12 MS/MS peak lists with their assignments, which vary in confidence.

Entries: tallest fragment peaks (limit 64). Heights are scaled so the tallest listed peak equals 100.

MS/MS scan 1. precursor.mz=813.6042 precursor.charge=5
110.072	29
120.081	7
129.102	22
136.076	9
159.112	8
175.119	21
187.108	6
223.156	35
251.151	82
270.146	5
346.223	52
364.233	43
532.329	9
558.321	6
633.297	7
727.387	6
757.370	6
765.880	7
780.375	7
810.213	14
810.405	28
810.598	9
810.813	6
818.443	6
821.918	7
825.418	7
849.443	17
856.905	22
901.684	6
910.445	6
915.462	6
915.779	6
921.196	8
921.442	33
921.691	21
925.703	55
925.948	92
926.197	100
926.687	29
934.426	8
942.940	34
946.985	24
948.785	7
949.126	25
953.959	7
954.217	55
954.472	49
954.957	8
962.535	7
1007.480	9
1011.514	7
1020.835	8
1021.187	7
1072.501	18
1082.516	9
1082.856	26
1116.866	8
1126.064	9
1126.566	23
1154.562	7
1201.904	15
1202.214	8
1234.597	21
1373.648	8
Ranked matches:
#1 HLIPAANTGESKVFYYKMKGDYHRYLAEFATGNDR with an M+1 precursor, probable
Elemental formula: C184H272N50O53S
Intensity explained: 37%
Backbone bonds with an ion: 12 of 34
From protein: 14-3-3 protein epsilon (YWHAE, P62258)
Protein positions: 107-141
Order not shown by the fragments: H1-L2, P4-A5, A6-T8, G9-K12, F14-K17, M18-K19, G20-D21, Y22-E28, A30-D34
Marked peaks: 110.072 = Imm-H; 120.081 = Imm-F; 136.076 = Imm-Y; 175.119 = y1; 223.156 = a2; 251.151 = b2; 346.223 = b3-18; 364.233 = b3; 532.329 = b5; 633.297 = y6; 780.375 = y7; 818.443 = b8; 856.905 = y14^2+; 915.779 = y22^3+; 934.426 = y16-17^2+; 942.940 = y16^2+; 948.785 = y23^3+; 949.126 = y23^3+ 13C; 1072.501 = y18^2+; 1082.516 = y27^3+; 1082.856 = y27^3+ 13C

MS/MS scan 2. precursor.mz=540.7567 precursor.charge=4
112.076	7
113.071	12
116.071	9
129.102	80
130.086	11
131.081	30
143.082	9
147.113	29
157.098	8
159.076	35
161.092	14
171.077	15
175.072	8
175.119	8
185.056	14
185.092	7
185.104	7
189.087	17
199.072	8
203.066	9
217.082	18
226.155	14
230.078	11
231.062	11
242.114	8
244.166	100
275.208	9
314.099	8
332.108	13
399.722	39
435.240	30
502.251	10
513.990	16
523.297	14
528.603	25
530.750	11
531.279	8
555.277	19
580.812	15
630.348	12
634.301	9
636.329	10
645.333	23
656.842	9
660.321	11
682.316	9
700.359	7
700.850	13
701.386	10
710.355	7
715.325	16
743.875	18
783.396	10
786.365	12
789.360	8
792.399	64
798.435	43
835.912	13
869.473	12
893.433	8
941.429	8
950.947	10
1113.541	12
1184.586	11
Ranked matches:
#1 ASTDN[Deamidated]SPSSKAEDAPAKEEPK, probable
#2 ASTDNSPSSKAEDAPAKEEPK with an M+1 precursor, unlikely
The 1 Da shift has two readings: isotope or deamidation.
Elemental formula: C88H142N24O39
Intensity explained: 77%
Backbone bonds with an ion: 17 of 20
From protein: Neuromodulin (GAP43, P17677)
Protein positions: 146-166
Order not shown by the fragments: A1-S2, E12-D13
Marked peaks (best match): 129.102 = y1-18; 130.086 = y1-17; 131.081 = a2; 147.113 = y1; 157.098 = int. SP-28; 159.076 = b2; 161.092 = int. ST-28; 171.077 = int. ST-18; 175.072 = int. SS; 185.056 = int. N[Deamidated]S-18; 185.092 = int. SP; 189.087 = int. ST; 199.072 = int. TD-18; 203.066 = int. N[Deamidated]S; 217.082 = int. TD; 226.155 = y2-18; 231.062 = int. DN[Deamidated]; 242.114 = b3-18; 244.166 = y2; 314.099 = int. TDN[Deamidated]-18; 332.108 = int. TDN[Deamidated]; 399.722 = y7^2+; 435.240 = y8^2+; 502.251 = y4; 528.603 = y15^3+; 555.277 = int. PAKEE; 630.348 = y5; 634.301 = y18^3+; 656.842 = y12^2+; 700.359 = y13^2+; 701.386 = y6; 743.875 = y14^2+; 783.396 = y15-18^2+; 792.399 = y15^2+; 798.435 = y7; 835.912 = y16^2+; 869.473 = y8; 893.433 = y17^2+; 950.947 = y18^2+; 1113.541 = y10; 1184.586 = y11

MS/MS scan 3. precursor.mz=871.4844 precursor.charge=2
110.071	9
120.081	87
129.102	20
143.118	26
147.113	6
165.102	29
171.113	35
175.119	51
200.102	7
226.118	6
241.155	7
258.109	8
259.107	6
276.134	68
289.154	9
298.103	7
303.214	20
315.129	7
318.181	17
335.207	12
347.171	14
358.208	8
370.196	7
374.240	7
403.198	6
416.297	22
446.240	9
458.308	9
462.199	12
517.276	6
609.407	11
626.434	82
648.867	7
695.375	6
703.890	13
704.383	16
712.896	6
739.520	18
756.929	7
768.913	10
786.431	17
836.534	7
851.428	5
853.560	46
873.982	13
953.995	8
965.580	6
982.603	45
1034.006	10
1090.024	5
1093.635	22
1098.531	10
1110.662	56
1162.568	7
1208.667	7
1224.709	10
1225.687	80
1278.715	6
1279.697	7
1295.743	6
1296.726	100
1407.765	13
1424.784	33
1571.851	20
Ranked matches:
#1 AVFQAN[Deamidated]QENLPILKR, confident
Elemental formula: C78H128N22O23
Intensity explained: 81%
Backbone bonds with an ion: 12 of 14
From protein: Sodium/potassium-transporting ATPase subunit alpha-1 (ATP1A1, P05023)
Protein positions: 431-445
Order not shown by the fragments: A1-V2, P11-I12
Marked peaks: 120.081 = Imm-F; 143.118 = a2; 171.113 = b2; 175.119 = y1; 200.102 = int. QA; 258.109 = int. QE; 276.134 = int. FQ; 303.214 = y2; 315.129 = int. QAN[Deamidated]; 318.181 = b3; 347.171 = int. FQA; 416.297 = y3; 446.240 = b4; 462.199 = int. FQAN[Deamidated]; 517.276 = b5; 609.407 = y5-17; 626.434 = y5; 648.867 = y11^2+; 703.890 = y12-18^2+; 704.383 = y12-17^2+; 712.896 = y12^2+; 739.520 = y6; 786.431 = y13^2+; 836.534 = y7-17; 853.560 = y7; 965.580 = y8-17; 982.603 = y8; 1093.635 = y9-17; 1098.531 = b10-18; 1110.662 = y9; 1208.667 = y10-17; 1225.687 = y10; 1278.715 = y11-18; 1279.697 = y11-17; 1296.726 = y11; 1407.765 = y12-17; 1424.784 = y12; 1571.851 = y13

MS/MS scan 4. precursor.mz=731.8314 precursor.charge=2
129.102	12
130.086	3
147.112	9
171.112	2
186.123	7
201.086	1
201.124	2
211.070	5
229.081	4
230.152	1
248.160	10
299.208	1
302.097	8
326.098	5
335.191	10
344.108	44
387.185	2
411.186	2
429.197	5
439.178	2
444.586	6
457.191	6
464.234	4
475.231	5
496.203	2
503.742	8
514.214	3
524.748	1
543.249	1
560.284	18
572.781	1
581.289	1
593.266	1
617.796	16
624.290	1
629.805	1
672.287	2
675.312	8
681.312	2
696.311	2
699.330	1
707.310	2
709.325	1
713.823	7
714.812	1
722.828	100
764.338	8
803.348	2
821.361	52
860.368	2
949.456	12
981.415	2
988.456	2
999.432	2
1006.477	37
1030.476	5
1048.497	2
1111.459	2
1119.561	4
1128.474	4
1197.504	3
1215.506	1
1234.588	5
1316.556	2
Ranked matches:
#1 [Acetyl]-ADDLGKGGNEESTK, confident
Elemental formula: C58H95N17O27
Intensity explained: 89%
Backbone bonds with an ion: 11 of 13
From protein: Superoxide dismutase [Cu-Zn] (SOD1, P00441)
Protein positions: 124-137
Order not shown by the fragments: G8-E10
Marked peaks: 129.102 = y1-18; 130.086 = y1-17; 147.112 = y1; 171.112 = int. LG; 186.123 = int. GK; 201.086 = a2; 211.070 = b2-18; 229.081 = b2; 230.152 = y2-18; 248.160 = y2; 299.208 = int. LGK; 326.098 = b3-18; 335.191 = y3; 344.108 = b3; 411.186 = y8^2+; 429.197 = a4; 439.178 = b4-18; 457.191 = b4; 464.234 = y4; 475.231 = y9^2+; 496.203 = b5-18; 503.742 = y10^2+; 514.214 = b5; 560.284 = y11^2+; 617.796 = y12^2+; 624.290 = b6-18; 675.312 = y13^2+; 681.312 = b7-18; 699.330 = b7; 722.828 = parent-18^2+; 764.338 = y7; 803.348 = y8-18; 821.361 = y8; 949.456 = y9; 981.415 = b10-18; 999.432 = b10; 1006.477 = y10; 1111.459 = b11-17; 1119.561 = y11; 1128.474 = b11; 1197.504 = b12-18; 1215.506 = b12; 1234.588 = y12; 1316.556 = b13

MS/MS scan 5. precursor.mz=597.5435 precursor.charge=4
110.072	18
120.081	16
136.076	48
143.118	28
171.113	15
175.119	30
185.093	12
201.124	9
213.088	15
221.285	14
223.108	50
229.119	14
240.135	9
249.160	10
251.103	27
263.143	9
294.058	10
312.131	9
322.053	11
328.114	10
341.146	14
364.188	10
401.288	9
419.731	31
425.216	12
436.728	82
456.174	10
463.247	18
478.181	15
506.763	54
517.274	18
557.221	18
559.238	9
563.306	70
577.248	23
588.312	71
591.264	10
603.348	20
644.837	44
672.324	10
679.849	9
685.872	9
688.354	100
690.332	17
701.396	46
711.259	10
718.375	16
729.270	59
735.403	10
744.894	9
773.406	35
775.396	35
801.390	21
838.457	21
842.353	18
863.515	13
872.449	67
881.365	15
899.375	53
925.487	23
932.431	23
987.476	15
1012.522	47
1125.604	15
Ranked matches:
#1 DPDQTDGLGLSYLSSHIANVER, probable
Elemental formula: C101H159N29O38
Intensity explained: 69%
Backbone bonds with an ion: 17 of 21
From protein: Gelsolin (GSN, P06396)
Protein positions: 398-419
Order not shown by the fragments: D1-P2, D6-G7, N19-E21
Marked peaks: 110.072 = Imm-H; 136.076 = Imm-Y; 143.118 = int. GL-28; 171.113 = int. GL; 175.119 = y1; 185.093 = a2; 201.124 = int. LS; 213.088 = b2; 223.108 = int. SY-28; 229.119 = int. VE; 251.103 = int. SY; 312.131 = int. SSH; 328.114 = b3; 341.146 = int. PDQ; 364.188 = int. LSY; 419.731 = y7^2+; 425.216 = int. LSSH; 456.174 = b4; 463.247 = y8^2+; 506.763 = y9^2+; 517.274 = y4; 557.221 = b5; 563.306 = y10^2+; 588.312 = y5; 644.837 = y11^2+; 688.354 = y12^2+; 701.396 = y6; 711.259 = b7-18; 729.270 = b7; 744.894 = y13^2+; 773.406 = y14^2+; 838.457 = y7; 842.353 = b8; 881.365 = b9-18; 899.375 = b9; 925.487 = y8; 1012.522 = y9; 1125.604 = y10

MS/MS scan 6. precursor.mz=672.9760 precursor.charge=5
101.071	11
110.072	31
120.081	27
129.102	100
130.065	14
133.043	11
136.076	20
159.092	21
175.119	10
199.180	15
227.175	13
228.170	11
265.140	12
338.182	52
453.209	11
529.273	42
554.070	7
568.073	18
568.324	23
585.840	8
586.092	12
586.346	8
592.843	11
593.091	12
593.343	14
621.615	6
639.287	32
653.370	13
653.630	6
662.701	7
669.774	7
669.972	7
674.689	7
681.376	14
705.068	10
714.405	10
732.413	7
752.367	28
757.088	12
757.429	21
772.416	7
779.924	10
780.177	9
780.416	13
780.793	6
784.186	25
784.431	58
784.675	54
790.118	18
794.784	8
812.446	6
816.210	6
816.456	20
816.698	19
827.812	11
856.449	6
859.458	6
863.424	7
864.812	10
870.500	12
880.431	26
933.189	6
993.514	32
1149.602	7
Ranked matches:
#1 VKGLSFHPKRPWILTSLHNGVIQLWDYR, probable
Elemental formula: C159H242N44O37
Intensity explained: 37%
Backbone bonds with an ion: 11 of 27
From protein: Coatomer subunit alpha (COPA, P53621)
Protein positions: 12-39
Order not shown by the fragments: V1-K2, G3-H7, P8-N19
Marked peaks: 101.071 = Imm-Q; 110.072 = Imm-H; 120.081 = Imm-F; 136.076 = Imm-Y; 159.092 = Imm-W; 175.119 = y1; 228.170 = b2; 338.182 = y2; 453.209 = y3; 639.287 = y4; 752.367 = y5; 757.088 = b20^3+; 757.429 = b20^3+ 13C; 790.118 = b21^3+; 827.812 = b22^3+; 864.812 = y21^3+; 870.500 = b23^3+; 880.431 = y6; 993.514 = y7; 1149.602 = y9

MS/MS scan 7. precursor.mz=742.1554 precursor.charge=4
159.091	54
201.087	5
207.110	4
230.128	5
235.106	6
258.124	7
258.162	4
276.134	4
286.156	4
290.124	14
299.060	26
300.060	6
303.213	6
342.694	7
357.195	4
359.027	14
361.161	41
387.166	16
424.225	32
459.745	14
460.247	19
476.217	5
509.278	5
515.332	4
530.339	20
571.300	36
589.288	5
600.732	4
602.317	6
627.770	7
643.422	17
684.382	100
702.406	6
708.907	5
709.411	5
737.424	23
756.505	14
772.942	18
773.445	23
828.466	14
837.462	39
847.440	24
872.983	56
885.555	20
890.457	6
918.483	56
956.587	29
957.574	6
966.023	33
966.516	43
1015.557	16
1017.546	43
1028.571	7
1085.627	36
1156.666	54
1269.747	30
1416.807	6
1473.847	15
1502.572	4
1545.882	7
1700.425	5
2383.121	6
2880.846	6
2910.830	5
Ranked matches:
#1 [Acetyl]-GHAAPILYAVWAEAGFLAEAELLNLRK, confident
Elemental formula: C139H213N35O37
Intensity explained: 87%
Backbone bonds with an ion: 17 of 26
From protein: Transketolase (TKT, P29401)
Protein positions: 76-102
Order not shown by the fragments: G1-P5, I6-A9, N24-L25, R26-K27
Marked peaks: 159.091 = Imm-W; 201.087 = int. AE; 207.110 = int. YA-28; 230.128 = int. WA-28; 235.106 = int. YA; 258.124 = int. WA; 276.134 = int. AGF; 286.156 = b6-18^2+; 290.124 = b3-18; 303.213 = y2; 342.694 = b7-18^2+; 361.161 = b4-18; 387.166 = int. WAE; 424.225 = b8-18^2+; 459.745 = b9-18^2+; 476.217 = b5; 509.278 = b10-18^2+; 530.339 = y4; 571.300 = b6-18; 602.317 = b11-18^2+; 643.422 = y5; 684.382 = b7-18; 708.907 = y12^2+; 709.411 = y12^2+ 13C; 737.424 = y13^2+; 756.505 = y6; 772.942 = y14^2+; 773.445 = y14^2+ 13C; 828.466 = y15-18^2+; 837.462 = y15^2+; 847.440 = b8-18; 872.983 = y16^2+; 885.555 = y7; 918.483 = b9-18; 956.587 = y8; 966.023 = y17^2+; 966.516 = y17^2+ 13C; 1015.557 = y18^2+; 1017.546 = b10-18; 1085.627 = y9; 1156.666 = y10; 1269.747 = y11; 1416.807 = y12; 1473.847 = y13

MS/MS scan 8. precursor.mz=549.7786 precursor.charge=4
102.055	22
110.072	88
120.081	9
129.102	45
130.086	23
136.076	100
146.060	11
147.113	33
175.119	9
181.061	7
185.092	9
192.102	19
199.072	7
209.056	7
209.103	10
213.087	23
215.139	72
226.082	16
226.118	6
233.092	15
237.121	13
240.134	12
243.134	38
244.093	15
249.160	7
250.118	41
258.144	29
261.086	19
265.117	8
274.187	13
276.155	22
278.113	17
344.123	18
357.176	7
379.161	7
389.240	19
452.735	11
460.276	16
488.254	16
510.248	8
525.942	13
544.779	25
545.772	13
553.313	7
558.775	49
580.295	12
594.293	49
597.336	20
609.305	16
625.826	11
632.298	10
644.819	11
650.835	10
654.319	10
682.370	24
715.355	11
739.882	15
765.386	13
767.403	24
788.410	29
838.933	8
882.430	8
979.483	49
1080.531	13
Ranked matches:
#1 IENYTPDLPRADVDHAIEK, confident
Elemental formula: C96H150N26O33
Intensity explained: 65%
Backbone bonds with an ion: 12 of 18
From protein: Interstitial collagenase (MMP1, P03956)
Protein positions: 118-136
Order not shown by the fragments: I1-E2, P9-D14
Marked peaks: 102.055 = Imm-E; 110.072 = Imm-H; 129.102 = y1-18; 130.086 = y1-17; 136.076 = Imm-Y; 147.113 = y1; 185.092 = int. PD-28; 209.103 = int. HA; 213.087 = int. PD; 215.139 = a2; 226.082 = int. EN-18; 237.121 = int. YT-28; 243.134 = b2; 244.093 = int. EN; 250.118 = int. NY-28; 258.144 = y2-18; 265.117 = int. YT; 276.155 = y2; 278.113 = int. NY; 357.176 = b3; 379.161 = int. NYT; 389.240 = y3; 460.276 = y4; 525.942 = y14^3+; 597.336 = y5; 625.826 = y11^2+; 654.319 = int. PRADVD; 682.370 = y12^2+; 739.882 = y13^2+; 788.410 = y14^2+; 838.933 = y15^2+; 979.483 = y9-18

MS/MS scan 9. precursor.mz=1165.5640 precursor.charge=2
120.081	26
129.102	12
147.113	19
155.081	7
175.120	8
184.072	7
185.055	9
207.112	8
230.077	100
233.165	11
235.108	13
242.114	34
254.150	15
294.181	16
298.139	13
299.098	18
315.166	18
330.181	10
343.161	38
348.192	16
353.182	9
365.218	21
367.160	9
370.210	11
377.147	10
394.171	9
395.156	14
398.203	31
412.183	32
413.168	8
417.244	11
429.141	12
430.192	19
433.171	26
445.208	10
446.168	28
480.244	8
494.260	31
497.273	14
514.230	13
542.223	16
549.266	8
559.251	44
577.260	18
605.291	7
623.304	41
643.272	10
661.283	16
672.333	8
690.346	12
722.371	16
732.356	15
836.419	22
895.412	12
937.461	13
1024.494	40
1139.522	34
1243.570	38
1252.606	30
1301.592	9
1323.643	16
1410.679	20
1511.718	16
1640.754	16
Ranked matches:
#1 N[Deamidated]NLSFIETSALDSTNVEEAFK, likely
#2 NN[Deamidated]LSFIETSALDSTNVEEAFK, unlikely
Too few site-determining ions to place the modification firmly.
From protein: Ras-related protein Rab-11B (RAB11B, Q15907)
Protein positions: 146-166
Marked peaks (best match): 120.081 = Imm-F; 129.102 = y1-18; 147.113 = y1; 207.112 = int. SF-28; 230.077 = b2; 235.108 = int. SF; 294.181 = y2; 315.166 = a3; 343.161 = b3; 348.192 = y3-17; 365.218 = y3; 412.183 = b4-18; 413.168 = b4-17; 430.192 = b4; 494.260 = y4; 549.266 = a5; 559.251 = b5-18; 577.260 = b5; 605.291 = y5-18; 623.304 = y5; 672.333 = b6-18; 690.346 = b6; 722.371 = y6; 836.419 = y7; 937.461 = y8; 1024.494 = y9; 1139.522 = y10; 1252.606 = y11; 1323.643 = y12; 1410.679 = y13; 1511.718 = y14; 1640.754 = y15

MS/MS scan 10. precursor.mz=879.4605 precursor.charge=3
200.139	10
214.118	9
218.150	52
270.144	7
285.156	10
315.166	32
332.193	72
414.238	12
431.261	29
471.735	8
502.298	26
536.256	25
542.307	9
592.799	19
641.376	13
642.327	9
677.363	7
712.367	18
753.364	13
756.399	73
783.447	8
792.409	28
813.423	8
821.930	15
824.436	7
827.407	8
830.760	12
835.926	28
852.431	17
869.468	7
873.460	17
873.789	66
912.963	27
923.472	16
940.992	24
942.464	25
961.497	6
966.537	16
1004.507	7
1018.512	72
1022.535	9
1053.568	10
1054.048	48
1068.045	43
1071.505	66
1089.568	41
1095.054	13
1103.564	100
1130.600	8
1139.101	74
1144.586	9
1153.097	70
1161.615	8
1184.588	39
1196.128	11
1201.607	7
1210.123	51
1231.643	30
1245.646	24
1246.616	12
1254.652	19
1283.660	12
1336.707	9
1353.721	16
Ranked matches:
#1 RGSIQVDGEELVSGRSPGPNVAVNAK, confident
Elemental formula: C110H186N36O39
Intensity explained: 77%
Backbone bonds with an ion: 18 of 25
From protein: Basement membrane-specific heparan sulfate proteoglycan core protein (HSPG2, P98160)
Protein positions: 4304-4329
Order not shown by the fragments: R1-Q5, S13-R15, P17-G18
Marked peaks: 200.139 = y2-18; 214.118 = int. NV; 218.150 = y2; 285.156 = int. NVA; 315.166 = y3-17; 332.193 = y3; 431.261 = y4; 471.735 = b9^2+; 502.298 = y5; 536.256 = b10^2+; 542.307 = b5; 592.799 = b11^2+; 641.376 = b6; 642.327 = b12^2+; 677.363 = y14^2+; 756.399 = b7; 783.447 = y16^2+; 792.409 = b15^2+; 813.423 = b8; 827.407 = b16-17^2+; 835.926 = b16^2+; 873.460 = parent-18^3+; 873.789 = parent-17^3+; 912.963 = b18^2+; 940.992 = y19^2+; 942.464 = b9; 961.497 = b19^2+; 966.537 = y10; 1018.512 = b20^2+; 1053.568 = y11; 1068.045 = b21^2+; 1071.505 = b10; 1095.054 = b22-17^2+; 1103.564 = b22^2+; 1144.586 = b23-17^2+; 1153.097 = b23^2+; 1184.588 = b11; 1201.607 = b24-17^2+; 1210.123 = b24^2+; 1231.643 = y25-18^2+; 1245.646 = b25^2+; 1283.660 = b12; 1336.707 = y14-17; 1353.721 = y14

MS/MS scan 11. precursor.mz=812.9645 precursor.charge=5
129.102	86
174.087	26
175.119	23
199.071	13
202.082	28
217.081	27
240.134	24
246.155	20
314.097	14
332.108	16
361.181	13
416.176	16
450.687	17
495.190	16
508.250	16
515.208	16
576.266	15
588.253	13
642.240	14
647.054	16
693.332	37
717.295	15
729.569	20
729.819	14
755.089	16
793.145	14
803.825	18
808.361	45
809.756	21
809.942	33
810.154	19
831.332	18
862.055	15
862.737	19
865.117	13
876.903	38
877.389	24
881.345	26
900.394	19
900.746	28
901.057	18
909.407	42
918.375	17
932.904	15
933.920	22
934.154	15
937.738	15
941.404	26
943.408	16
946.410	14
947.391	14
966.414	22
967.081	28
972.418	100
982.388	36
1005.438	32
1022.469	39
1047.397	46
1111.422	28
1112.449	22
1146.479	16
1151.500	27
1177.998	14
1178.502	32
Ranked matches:
#1 NSEKEQDSEVSEDTKSEEKETEENKELTDTC[Carbamidomethyl]KER, probable
Elemental formula: C160H262N46O75S
Intensity explained: 28%
Backbone bonds with an ion: 12 of 33
From protein: SWI/SNF complex subunit SMARCC1 (SMARCC1, Q92922)
Protein positions: 815-848
Order not shown by the fragments: N1-S2, E3-E5, Q6-D7, E9-V10, S11-E20, T21-E22, E23-K25, E26-L27, T30-E33
Marked peaks: 174.087 = a2; 175.119 = y1; 202.082 = b2; 314.097 = b3-17; 332.108 = int. DSE; 416.176 = b7^2+; 450.687 = b8-18^2+; 508.250 = y12^3+; 515.208 = b9-18^2+; 576.266 = y9^2+; 588.253 = b5; 693.332 = y5; 808.361 = y6; 831.332 = b7; 876.903 = y14^2+; 909.407 = y7; 918.375 = b8; 932.904 = y15-17^2+; 1146.479 = b10

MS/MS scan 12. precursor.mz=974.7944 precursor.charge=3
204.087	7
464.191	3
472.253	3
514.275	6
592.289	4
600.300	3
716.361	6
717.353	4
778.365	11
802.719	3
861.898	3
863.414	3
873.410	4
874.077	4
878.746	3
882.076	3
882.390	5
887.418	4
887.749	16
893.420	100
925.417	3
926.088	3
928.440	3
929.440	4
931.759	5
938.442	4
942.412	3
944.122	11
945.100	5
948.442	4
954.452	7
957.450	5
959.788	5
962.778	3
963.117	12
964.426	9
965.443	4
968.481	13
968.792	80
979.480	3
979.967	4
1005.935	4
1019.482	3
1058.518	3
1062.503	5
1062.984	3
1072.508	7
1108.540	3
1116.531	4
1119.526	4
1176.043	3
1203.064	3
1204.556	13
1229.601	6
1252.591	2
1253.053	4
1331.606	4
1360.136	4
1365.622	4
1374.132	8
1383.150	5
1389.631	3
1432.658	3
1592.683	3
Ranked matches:
#1 KDNRGNLLQC[Carbamidomethyl]IC[Carbamidomethyl]TGNGRGEWKC[Carbamidomethyl]ER with an M+1 precursor, probable
Elemental formula: C117H193N43O39S3
Intensity explained: 58%
Backbone bonds with an ion: 11 of 23
From protein: Fibronectin (FN1, P02751)
Protein positions: 249-272
Order not shown by the fragments: N3-R4, N6-L8, Q9-C10, I11-R17, G18-E19, C22-E23
Marked peaks: 464.191 = y3; 514.275 = b4; 592.289 = y4; 600.300 = b10^2+; 778.365 = y5; 861.898 = y14^2+; 893.420 = y22^3+; 931.759 = y23^3+; 964.426 = y7; 968.792 = parent-17^3+; 979.480 = b17^2+; 1005.935 = y16^2+; 1072.508 = b19^2+; 1176.043 = y19^2+; 1204.556 = y20^2+; 1229.601 = b21^2+; 1331.606 = y11-17; 1365.622 = b23-17^2+; 1374.132 = b23^2+; 1432.658 = y12-17; 1592.683 = y13-17

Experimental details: Species: Homo sapiens. Cleaved with trypsin. Note that fragmentation was by HCD.